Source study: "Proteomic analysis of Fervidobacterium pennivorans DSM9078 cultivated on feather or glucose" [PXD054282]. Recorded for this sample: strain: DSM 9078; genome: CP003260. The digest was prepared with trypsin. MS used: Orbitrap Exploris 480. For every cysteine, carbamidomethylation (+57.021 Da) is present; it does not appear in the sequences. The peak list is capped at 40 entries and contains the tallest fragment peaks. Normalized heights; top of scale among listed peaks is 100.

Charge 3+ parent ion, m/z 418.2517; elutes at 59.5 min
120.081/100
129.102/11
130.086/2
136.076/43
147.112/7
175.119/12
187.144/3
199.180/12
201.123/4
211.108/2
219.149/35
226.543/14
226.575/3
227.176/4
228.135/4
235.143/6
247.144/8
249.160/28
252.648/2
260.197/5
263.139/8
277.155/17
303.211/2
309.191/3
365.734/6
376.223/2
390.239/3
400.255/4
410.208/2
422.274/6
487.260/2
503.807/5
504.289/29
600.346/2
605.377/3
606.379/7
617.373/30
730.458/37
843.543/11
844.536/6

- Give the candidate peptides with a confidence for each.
  FVYLLISNKR, near certain, 99%

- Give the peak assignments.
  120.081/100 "immonium F"
129.102/11 "unassigned"
130.086/2 "unassigned"
136.076/43 "immonium Y"
147.112/7 "unassigned"
175.119/12 "y1"
187.144/3 "unassigned"
199.180/12 "int(LL-CO)"
201.123/4 "int(IS)"
211.108/2 "unassigned"
219.149/35 "a2"
226.543/14 "unassigned"
226.575/3 "unassigned"
227.176/4 "int(LL)"
228.135/4 "unassigned"
235.143/6 "int(VY-CO)"
247.144/8 "b2"
249.160/28 "int(YL-CO)"
252.648/2 "y4++"
260.197/5 "unassigned"
263.139/8 "int(VY)"
277.155/17 "int(YL)"
303.211/2 "y2"
309.191/3 "y5++"
365.734/6 "y6++"
376.223/2 "int(VYL)"
390.239/3 "int(YLL)"
400.255/4 "unassigned"
410.208/2 "b3"
422.274/6 "y7++"
487.260/2 "y4-NH3"
503.807/5 "y8++"
504.289/29 "y4"
600.346/2 "y5-NH3"
605.377/3 "unassigned"
606.379/7 "unassigned"
617.373/30 "y5"
730.458/37 "y6"
843.543/11 "y7"
844.536/6 "unassigned"

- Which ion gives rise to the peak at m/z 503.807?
  Peak at m/z 503.807, assigned y8++: the last 8 residues (YLLISNKR), charge 2+.